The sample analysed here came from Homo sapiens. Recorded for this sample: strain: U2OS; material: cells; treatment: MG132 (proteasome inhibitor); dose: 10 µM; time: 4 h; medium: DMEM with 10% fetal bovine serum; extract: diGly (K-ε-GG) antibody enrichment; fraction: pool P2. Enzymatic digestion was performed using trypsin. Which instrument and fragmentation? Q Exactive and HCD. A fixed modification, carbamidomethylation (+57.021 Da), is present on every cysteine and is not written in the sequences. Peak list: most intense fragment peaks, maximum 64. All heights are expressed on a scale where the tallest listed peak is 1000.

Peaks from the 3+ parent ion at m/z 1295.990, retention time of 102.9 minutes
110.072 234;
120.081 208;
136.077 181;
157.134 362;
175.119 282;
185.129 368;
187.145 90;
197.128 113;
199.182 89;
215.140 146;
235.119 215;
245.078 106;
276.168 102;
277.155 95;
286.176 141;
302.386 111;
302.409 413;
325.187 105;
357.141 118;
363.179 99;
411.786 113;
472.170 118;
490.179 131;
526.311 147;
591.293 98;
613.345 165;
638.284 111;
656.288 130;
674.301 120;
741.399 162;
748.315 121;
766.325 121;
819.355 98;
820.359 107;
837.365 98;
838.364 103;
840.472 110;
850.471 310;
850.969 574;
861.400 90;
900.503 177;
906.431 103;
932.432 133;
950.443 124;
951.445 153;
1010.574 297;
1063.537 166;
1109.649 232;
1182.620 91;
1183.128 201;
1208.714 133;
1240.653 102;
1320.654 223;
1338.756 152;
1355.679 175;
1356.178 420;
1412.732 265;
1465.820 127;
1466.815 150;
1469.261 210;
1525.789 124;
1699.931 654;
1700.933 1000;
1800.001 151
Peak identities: 175.119 -> y1 | 276.168 -> y2 | 526.311 -> y4 | 613.345 -> y5 | 741.399 -> y6 | 840.472 -> y7 | 1010.574 -> y9 | 1109.649 -> y10 | 1208.714 -> y11 | 1465.820 -> y13 | 1699.931 -> y15 | 850.471 -> y15(2+) | 1182.620 -> y21(2+) | 1355.679 -> y24(2+) | 185.129 -> b2 | 286.176 -> b3 | 674.301 -> b7 | 837.365 -> b8 | 950.443 -> b9 | 1063.537 -> b10 | 325.187 -> b4-H2O | 656.288 -> b7-H2O | 819.355 -> b8-H2O | 932.432 -> b9-H2O | 157.134 -> a2 | 187.145 -> int. LT-CO | 197.128 -> int. VP | 215.140 -> int. LT | 235.119 -> int. PH | 245.078 -> int. ED | 277.155 -> int. YL | 363.179 -> int. PHQ | 591.293 -> int. PHQEV | 110.072 -> imm H | 120.081 -> imm F | 136.077 -> imm Y | 838.364 -> b8 isotope | 850.969 -> y15(2+) isotope | 1183.128 -> y21(2+) isotope | 1356.178 -> y24(2+) isotope | 1466.815 -> y13 isotope | 1700.933 -> y15 isotope
Proposed peptides:
1. ALTGSEDYLLLACDGFFDVVPHQEVVGLVQSHLTR (99%)
Modifications: only the fixed ones; Theoretical neutral mass: 3884.9407 Da; Explained intensity: 73%; Bonds covered: 19 of 34; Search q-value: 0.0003; From protein: Protein phosphatase 1F (PPM1F, P49593); Order not shown by the fragments: A1-L2, G4-D7, A12-D14, G15-V20, P21-H22, Q23-E24, G27-L28, H32-L33